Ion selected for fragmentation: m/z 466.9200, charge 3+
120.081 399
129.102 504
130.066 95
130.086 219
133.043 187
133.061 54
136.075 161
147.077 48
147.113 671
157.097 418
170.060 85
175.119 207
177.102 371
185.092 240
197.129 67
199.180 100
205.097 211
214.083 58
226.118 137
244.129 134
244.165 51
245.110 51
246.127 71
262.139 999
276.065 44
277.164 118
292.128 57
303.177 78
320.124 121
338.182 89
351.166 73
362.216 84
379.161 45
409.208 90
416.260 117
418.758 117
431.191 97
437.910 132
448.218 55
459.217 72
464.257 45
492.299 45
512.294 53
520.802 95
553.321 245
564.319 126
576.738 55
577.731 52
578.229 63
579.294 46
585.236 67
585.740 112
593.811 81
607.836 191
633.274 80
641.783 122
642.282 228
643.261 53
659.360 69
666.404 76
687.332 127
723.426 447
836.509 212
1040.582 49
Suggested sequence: SPSSGFLGLHLQR (prob. 0.99)
Modifications: none; Formula: C62H99N19O18; Mass error: -2.4 ppm; Explained intensity: 37%; From protein: Apolipoprotein Ba (apoba, A0A8C4DSJ0); Location: 3991-4003; Measured neutral mass: 1397.738 Da; Order not fixed by the main ion series: G5-F6
Peak identities: 723.426 [y6], 157.097 [a2], 120.081 [immonium F], 553.321 [y4], 185.092 [b2], 836.509 [y7], 175.119 [y1], 607.836 [y11(2+)], 244.129 [a3], 437.910 [y12(3+)], 564.319 [y10(2+)], 277.164 [y4(2+)], 418.758 [y7(2+)], 416.260 [y3], 520.802 [y9(2+)], 362.216 [y6(2+)], 303.177 [y2], 666.404 [y5], 292.128 [internal SGF], 512.294 [y9-NH3(2+)], 379.161 [internal SSGF]

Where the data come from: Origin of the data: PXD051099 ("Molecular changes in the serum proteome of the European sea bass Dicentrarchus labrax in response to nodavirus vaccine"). Sample: Dicentrarchus labrax. The sample: material: blood serum. Proteolysis was carried out with trypsin. Mass spectrometer: Orbitrap Exploris 480.